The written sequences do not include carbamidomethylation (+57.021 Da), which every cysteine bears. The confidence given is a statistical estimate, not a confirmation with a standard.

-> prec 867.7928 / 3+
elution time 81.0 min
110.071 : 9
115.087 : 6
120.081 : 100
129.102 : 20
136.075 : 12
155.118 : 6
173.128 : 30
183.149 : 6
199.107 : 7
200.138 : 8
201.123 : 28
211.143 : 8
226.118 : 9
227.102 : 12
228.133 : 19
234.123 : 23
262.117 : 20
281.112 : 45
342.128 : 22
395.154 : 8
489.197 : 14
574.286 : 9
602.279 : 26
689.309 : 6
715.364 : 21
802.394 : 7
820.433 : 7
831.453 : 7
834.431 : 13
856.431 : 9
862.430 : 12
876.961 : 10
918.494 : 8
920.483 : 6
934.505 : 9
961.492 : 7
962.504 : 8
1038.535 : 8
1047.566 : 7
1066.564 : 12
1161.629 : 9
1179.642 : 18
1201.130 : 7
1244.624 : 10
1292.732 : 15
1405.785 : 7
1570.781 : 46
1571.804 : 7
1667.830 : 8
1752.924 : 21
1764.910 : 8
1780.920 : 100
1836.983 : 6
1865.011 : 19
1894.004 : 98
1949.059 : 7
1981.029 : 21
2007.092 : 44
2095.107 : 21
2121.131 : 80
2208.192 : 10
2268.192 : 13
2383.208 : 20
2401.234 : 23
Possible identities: {"LSPEDFLIFVKATGHDPIILNFD": "highly likely, 90%"}
Mods: none
Formula: C123H185N27O35
Cleavages seen: 10 of 22
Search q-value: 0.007
Organism: Mus musculus
Observed mass: 2600.357 Da
Residues the ladder does not order: P3-F6, I8-V10, K11-D16, P17-I18, F22-D23
Identified fragments:
110.071,imm H
120.081,imm F
173.128,a2
201.123,b2
281.112,y2
342.128,int. PED
395.154,y3
489.197,int. PEDF
602.279,int. PEDFL
689.309,b6
715.364,int. PEDFLI
802.394,b7
831.453,y7
876.961,b16-H2O(2+)
1047.566,b19(2+)
1161.629,b10
1201.130,y21(2+)
1244.624,y22(2+)
1981.029,b18
2383.208,y21-H2O
2401.234,y21

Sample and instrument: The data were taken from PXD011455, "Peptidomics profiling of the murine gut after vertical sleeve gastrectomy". Sample origin: Mus musculus. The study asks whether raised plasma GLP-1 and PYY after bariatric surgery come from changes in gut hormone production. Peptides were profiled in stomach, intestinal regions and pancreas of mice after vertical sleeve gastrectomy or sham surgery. Sample details: extract: 80% acetonitrile supernatant, HLB solid phase extraction, reduced and alkylated peptides. Data were acquired on peptides that had not been treated with a protease. Measured on Q Exactive.